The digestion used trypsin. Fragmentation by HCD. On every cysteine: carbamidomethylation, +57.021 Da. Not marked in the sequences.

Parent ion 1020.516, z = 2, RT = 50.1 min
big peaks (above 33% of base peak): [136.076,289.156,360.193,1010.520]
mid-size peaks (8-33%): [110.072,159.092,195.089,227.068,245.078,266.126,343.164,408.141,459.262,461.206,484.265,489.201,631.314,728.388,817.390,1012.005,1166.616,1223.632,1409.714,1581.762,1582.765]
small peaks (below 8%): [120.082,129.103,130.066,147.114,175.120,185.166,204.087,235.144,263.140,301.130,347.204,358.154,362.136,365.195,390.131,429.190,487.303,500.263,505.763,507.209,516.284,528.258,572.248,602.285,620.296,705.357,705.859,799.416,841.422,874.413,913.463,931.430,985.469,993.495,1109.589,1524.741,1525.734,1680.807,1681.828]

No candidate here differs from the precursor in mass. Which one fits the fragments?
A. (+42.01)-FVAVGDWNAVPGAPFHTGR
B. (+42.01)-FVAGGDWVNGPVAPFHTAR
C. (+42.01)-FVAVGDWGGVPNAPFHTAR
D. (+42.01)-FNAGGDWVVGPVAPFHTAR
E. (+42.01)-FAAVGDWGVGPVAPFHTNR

(+42.01)-FVAVGDWGGVPNAPFHTAR, candidate C.

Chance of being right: 0.99
Assigned peaks: {"y9": 1010.520, "b3": 360.193, "b2": 289.156, "y12": 1223.632, "b4": 459.262, "y15 M+1": 1582.765, "y15": 1581.762, "y6": 728.388, "y13": 1409.714, "y11": 1166.616, "Imm-W": 159.092, "b7": 817.390, "Imm-H": 110.072, "b6": 631.314, "y4": 484.265, "prec-17^2": 1012.005, "internal-AVGD": 343.164, "Imm-F": 120.082, "y14 M+1": 1525.734, "internal-WGG": 301.130, "b8": 874.413, "y9-17": 993.495, "y14": 1524.741, "y9^2": 505.763, "y1": 175.120, "y3": 347.204, "y10": 1109.589, "y13^2 M+1": 705.859, "b5": 516.284, "y13^2": 705.357, "b9": 931.430, "y8": 913.463}